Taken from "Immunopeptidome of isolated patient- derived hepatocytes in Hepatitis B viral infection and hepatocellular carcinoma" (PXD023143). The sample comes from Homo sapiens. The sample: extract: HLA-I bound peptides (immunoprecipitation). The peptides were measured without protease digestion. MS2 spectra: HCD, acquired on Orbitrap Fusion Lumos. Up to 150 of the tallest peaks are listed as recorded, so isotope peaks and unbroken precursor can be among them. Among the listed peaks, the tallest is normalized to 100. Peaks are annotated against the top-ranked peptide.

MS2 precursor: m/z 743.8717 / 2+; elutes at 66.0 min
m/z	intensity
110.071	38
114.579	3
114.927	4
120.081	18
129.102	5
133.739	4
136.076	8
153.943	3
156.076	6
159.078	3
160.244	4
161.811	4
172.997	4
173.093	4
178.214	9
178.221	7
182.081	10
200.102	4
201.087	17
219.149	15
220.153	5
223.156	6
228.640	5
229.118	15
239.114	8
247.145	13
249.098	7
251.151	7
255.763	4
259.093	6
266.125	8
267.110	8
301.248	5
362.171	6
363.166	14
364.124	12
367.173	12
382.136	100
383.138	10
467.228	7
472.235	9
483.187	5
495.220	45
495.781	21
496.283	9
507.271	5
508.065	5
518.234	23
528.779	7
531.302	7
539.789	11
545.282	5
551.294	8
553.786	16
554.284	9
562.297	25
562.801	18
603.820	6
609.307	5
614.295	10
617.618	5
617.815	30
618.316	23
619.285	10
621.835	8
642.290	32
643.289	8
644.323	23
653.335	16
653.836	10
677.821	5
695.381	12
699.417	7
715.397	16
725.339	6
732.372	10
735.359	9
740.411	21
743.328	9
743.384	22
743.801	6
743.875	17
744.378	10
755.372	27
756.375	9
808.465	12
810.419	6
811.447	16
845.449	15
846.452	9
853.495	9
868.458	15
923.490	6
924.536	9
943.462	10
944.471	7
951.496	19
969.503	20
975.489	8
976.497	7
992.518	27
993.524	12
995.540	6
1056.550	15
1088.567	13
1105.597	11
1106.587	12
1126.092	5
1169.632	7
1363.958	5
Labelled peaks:
182.08 y1
518.23 y4
619.29 y5
732.37 y6
845.45 y7
992.52 y8
1105.60 y9
621.84 y10++
382.14 b3
495.22 b4
642.29 b5
755.37 b6
868.46 b7
969.50 b8
553.79 b9++
617.82 b10++
653.34 b11++
363.17 y3-H2O
975.49 y8-NH3
364.12 b3-H2O
951.50 b8-H2O
609.31 b10-NH3++
644.32 b11-H2O++
467.23 a4
614.30 a5
735.36 p-NH3++
743.88 p++
200.10 QA internal
223.16 HL-CO internal
239.11 TH internal
249.10 EH-H2O internal
251.15 HL internal
266.13 HQ internal
267.11 EH internal
367.17 THQ internal
110.07 immonium H
120.08 immonium F
136.08 immonium Y
383.14 b3 iso1
554.28 b9++ iso1
618.32 b10++ iso1
643.29 b5 iso1
653.84 b11++ iso1
744.38 p++ iso1
756.38 b6 iso1
846.45 y7 iso1
976.50 y8-NH3 iso1
993.52 y8 iso1
Putative peptide: DEHLFIITHQAY (prob. 99%)
PTMs: none
Elemental formula: C69H99N17O20
Error: +2.4 ppm
Intensity explained: 59%
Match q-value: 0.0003